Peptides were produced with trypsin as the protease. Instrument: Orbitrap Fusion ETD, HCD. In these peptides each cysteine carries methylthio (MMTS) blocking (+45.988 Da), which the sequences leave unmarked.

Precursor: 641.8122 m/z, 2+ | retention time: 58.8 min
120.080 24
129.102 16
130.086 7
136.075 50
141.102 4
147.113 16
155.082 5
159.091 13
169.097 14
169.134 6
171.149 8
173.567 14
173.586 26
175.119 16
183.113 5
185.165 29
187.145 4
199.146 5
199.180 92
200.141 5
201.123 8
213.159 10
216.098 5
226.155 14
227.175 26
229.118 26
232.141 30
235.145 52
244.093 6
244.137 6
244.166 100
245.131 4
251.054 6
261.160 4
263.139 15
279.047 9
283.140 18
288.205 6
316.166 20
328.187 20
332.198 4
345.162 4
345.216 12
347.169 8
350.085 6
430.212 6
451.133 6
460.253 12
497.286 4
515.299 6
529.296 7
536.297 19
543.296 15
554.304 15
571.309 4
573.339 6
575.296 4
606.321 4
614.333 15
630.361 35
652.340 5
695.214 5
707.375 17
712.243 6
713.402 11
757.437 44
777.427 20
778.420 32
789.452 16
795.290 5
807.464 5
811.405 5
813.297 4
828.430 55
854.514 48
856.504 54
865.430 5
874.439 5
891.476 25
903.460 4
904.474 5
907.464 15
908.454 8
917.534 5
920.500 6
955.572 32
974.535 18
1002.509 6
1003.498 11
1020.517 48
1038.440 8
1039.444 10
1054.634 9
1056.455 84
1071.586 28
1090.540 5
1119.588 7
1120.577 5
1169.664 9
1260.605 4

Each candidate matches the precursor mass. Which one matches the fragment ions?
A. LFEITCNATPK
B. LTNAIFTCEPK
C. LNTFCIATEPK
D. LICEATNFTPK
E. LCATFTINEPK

(D)
Matching the b and y ions to the spectrum gives 5 for A, 3 for B, 3 for C, 10 for D and 4 for E.

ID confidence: 0.99
Ions assigned: y2 at 244.166; a2 at 199.180; y9 at 1056.455; y7 at 778.420; b2 at 227.175; immonium F at 120.080; y3-NH3 at 328.187; y6 at 707.375; y1 at 147.113; y1-H2O at 129.102; y8 at 907.464; y2-H2O at 226.155; y3 at 345.216; b9 at 1039.444; y9-H2O at 1038.440; y1-NH3 at 130.086; internal CEA at 350.085; internal CEAT at 451.133; y5 at 606.321